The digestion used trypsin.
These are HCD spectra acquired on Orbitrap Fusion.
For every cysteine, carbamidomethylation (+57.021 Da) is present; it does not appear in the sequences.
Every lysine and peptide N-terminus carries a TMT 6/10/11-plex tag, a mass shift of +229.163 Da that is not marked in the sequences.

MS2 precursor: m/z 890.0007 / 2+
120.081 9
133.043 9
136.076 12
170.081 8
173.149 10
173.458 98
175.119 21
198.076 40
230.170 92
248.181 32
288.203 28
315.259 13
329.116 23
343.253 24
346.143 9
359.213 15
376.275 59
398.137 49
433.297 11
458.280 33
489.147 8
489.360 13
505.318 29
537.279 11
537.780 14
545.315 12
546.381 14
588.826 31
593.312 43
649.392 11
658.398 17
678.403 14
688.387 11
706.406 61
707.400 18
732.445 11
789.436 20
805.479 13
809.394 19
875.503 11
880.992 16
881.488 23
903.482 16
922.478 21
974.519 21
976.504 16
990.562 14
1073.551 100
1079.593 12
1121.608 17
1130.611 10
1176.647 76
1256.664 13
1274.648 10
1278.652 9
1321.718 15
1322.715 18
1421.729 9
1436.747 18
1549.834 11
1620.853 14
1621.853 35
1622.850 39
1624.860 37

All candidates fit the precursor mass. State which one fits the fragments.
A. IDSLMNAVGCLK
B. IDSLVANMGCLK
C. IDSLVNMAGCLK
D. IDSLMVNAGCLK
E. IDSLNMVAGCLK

A, which is IDSLMNAVGCLK.

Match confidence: almost certain, 99%
Assigned peaks: 230.170 cleaved tag, 706.406 y(4), 376.275 y(1), 458.280 b(2), 343.253 b(1), 881.488 prec-NH3(2+), 974.519 b(7), 789.436 b(5), 1436.747 y(11), 1322.715 y(10)+i, 658.398 b(4), 1121.608 y(8), 903.482 b(6), 880.992 prec-H2O(2+), 1321.718 y(10), 990.562 y(7), 805.479 y(5), 489.360 y(2), 315.259 a(1), 545.315 b(3), 649.392 y(3), 1130.611 b(9), 133.043 C(cam) immonium